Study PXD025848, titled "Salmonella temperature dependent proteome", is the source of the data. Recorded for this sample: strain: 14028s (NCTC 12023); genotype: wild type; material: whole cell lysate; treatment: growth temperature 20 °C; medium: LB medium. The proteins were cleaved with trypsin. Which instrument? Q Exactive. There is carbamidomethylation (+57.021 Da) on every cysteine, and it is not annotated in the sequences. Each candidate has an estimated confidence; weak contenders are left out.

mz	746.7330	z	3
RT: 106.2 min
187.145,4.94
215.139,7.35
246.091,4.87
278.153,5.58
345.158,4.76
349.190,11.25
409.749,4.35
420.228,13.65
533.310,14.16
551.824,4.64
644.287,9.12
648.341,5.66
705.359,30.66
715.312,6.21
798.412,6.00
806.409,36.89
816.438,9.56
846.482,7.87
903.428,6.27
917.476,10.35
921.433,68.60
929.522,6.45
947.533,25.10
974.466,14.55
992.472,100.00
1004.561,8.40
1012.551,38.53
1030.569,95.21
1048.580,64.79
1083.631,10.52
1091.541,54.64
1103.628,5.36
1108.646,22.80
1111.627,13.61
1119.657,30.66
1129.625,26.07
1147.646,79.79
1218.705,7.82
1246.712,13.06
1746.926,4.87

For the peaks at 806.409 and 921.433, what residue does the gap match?
The two peaks differ by 115.024; this matches aspartate (D), residue mass 115.027.

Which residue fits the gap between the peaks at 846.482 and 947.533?
Observed difference: 101.051. Matching residue: threonine (T). Residue mass: 101.048.

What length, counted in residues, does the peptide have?
The peptide has 21 residues.

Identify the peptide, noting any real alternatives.
LTSLRQFTTVVADTGDIAAMK
Estimated probability: 0.99

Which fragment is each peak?
ion	m/z
a_2	187.145
b_2	215.139
y_2	278.153
y_3	349.190
y_4	420.228
y_5	533.310
y_6	648.341
y_7	705.359
y_8	806.409
b_7	846.482
y_9-H2O	903.428
y_9	921.433
b_8-H2O	929.522
b_8	947.533
y_10-H2O	974.466
y_10	992.472
b_9-H2O	1030.569
b_9	1048.580
y_11	1091.541
a_10	1119.657
b_10-H2O	1129.625
b_10	1147.646
b_11	1246.712